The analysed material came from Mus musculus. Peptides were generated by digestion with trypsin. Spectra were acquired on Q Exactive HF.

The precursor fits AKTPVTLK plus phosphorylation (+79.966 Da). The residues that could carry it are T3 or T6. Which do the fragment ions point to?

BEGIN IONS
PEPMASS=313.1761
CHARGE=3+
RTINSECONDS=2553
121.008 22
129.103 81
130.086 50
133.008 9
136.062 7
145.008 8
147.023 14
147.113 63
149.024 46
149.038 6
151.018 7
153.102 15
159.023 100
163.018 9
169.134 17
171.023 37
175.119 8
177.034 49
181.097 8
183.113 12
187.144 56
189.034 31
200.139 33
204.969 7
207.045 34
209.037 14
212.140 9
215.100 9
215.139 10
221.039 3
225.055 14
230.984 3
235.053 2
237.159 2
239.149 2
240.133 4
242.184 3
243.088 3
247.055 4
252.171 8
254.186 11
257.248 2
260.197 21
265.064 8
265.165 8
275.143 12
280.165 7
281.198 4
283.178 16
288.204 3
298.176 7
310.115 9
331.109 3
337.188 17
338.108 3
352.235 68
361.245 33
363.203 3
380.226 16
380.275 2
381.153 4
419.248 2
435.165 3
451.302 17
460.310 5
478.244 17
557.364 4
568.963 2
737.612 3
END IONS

The modification is on T3: AKT(+79.97)PVTLK. y3 at 361.245, b3 at 381.153 and y4 at 460.310 will fit T3 but will not fit T6.

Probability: 0.99
Explained peaks:
  147.113 y1
  260.197 y2
  361.245 y3
  460.310 y4
  557.364 y5
  200.139 b2
  381.153 b3
  129.103 y1-18
  130.086 y1-17
  242.184 y2-18
  183.113 b2-17
  283.178 b3-98
  380.226 b4-98
  280.165 int. PVT-18
  298.176 int. PVT